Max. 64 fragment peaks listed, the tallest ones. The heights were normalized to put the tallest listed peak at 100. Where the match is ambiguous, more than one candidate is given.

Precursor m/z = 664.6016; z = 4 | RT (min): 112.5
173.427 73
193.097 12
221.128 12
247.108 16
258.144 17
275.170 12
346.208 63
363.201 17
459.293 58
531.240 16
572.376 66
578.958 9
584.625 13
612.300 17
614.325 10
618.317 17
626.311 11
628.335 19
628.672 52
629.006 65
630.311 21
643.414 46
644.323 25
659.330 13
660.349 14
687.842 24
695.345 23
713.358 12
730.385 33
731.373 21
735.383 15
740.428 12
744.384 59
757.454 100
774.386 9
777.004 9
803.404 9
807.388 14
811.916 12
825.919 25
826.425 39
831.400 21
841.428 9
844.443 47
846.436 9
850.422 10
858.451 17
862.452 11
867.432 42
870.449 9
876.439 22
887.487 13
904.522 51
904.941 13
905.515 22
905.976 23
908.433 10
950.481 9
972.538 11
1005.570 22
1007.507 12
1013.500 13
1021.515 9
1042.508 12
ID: ADDKTVTLKTEDGIYTFNALIAQK - 99%
Molecular formula: C118H191N29O40; Precursor mass error: -1.1 ppm; Explained intensity: 56%; From protein: PBP1b-binding outer membrane lipoprotein LpoB (ABID13_001749, A0ABV2FVR7); Species: Enterocloster citroniae
Peak labels: y7 at 757.454 | y5 at 572.376 | y3 at 346.208 | b14^2 at 744.384 | y4 at 459.293 | y8 at 904.522 | b8 at 844.443 | y6 at 643.414 | b16-18^2 at 867.432 | b8-18 at 826.425 | b15^2 at 825.919 | b13^2 at 687.842 | b19^3 at 695.345 | y9 at 1005.570 | b16^2 at 876.439 | b6 at 630.311 | y2-17 at 258.144 | b6-18 at 612.300 | b5 at 531.240 | b14-18^2 at 735.383 | precursor-17^4 at 660.349 | b12^2 at 659.330 | b16^3 at 584.625 | y7-17 at 740.428 | y2 at 275.170 | b19^2 at 1042.508 | b9 at 972.538

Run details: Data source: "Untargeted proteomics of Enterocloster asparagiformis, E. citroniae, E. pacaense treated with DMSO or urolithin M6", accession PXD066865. Sample details: material: cell lysate; treatment: vehicle (DMSO); time: 4 h. The digest was prepared with trypsin. MS used: Orbitrap Fusion.